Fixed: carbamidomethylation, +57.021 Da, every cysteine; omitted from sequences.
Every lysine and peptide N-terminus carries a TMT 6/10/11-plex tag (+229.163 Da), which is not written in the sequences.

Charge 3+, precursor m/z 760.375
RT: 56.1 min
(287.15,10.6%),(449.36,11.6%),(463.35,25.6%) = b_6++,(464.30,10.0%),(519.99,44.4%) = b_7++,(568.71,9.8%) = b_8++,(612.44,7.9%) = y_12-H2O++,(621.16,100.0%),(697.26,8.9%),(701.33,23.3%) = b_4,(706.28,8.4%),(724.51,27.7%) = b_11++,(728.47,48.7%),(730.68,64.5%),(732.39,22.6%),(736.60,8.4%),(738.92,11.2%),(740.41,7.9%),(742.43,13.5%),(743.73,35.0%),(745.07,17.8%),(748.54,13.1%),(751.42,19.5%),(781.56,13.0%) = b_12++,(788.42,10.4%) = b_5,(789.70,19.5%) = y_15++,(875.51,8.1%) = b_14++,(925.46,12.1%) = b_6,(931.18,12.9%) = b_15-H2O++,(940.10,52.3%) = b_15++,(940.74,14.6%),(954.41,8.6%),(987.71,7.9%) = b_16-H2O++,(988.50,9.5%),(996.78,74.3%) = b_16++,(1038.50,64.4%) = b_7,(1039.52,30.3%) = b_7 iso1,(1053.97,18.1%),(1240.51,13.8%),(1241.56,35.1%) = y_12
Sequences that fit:
  ENLDSHLPPSQNTSELN(-nh3)TA - 65%
Neutral mass: 2278.103 Da

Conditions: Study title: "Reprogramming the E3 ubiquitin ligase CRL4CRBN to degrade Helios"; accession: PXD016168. The sample was taken from Homo sapiens. Experimental condition: run type: fraction series; strain: Jurkat; material: cells; health: T-cell acute lymphoblastic leukemia cell line; time: 4 hours; tmt channels: vehicle (DMSO) x3, ALV1 1 µM, ALV2 1 µM; fraction: 6. Proteolysis: trypsin. Acquired on Orbitrap Fusion Lumos with CID. The fragment scans are low resolution (about ±0.5 m/z).